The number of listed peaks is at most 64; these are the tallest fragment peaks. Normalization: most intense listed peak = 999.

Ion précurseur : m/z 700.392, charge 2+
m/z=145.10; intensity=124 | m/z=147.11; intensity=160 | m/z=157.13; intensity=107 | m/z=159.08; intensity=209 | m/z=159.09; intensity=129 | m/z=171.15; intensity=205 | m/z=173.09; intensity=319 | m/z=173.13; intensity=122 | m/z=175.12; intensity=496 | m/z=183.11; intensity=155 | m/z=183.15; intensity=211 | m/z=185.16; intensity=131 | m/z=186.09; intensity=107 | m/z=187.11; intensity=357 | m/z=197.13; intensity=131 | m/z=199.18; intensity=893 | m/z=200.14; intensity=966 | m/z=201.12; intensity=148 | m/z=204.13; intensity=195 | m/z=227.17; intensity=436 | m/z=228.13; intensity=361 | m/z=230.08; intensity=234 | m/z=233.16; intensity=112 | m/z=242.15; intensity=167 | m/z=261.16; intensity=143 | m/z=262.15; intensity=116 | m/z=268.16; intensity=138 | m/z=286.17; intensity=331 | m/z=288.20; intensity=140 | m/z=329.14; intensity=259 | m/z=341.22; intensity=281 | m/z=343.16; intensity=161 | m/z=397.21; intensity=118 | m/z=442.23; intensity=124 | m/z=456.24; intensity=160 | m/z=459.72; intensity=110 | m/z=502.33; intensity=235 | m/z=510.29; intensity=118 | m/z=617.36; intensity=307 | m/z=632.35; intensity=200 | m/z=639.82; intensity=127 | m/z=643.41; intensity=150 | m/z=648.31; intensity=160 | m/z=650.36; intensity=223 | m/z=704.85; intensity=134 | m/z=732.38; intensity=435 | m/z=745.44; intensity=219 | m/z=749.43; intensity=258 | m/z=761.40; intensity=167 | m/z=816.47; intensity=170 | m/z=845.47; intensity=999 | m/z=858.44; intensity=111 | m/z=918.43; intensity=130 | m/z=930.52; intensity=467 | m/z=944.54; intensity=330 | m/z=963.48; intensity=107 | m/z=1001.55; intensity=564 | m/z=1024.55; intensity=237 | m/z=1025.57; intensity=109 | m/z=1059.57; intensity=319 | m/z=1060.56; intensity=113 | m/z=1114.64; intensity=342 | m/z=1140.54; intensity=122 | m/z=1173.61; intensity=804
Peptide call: LLNDVLDDLITR
Confidence: 99%
Runners-up: none in contention
PTMs: none | Monoisotopic mass: 1398.7718 Da | Explained intensity: 38% | Backbone bonds with an ion: 8 of 11 | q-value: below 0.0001 | From protein: Carotenoid hydroxylase CYP97B2 (CYP97B2, A0A3S7L8P2) | Protein's organism: Phaeodactylum tricornutum
Peak annotations:
845.47 y7
199.18 a2
1173.61 y10
175.12 y1
227.17 b2
732.38 y6
944.54 y8
1059.57 y9
617.36 y5
341.22 b3
329.14 int NDV
502.33 y4
343.16 int LND
456.24 b4
442.23 int LNDV

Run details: The sample is from Phaeodactylum tricornutum. Conditions of this sample: material: cells. The proteins were cleaved with trypsin. Data were collected on Q Exactive Plus.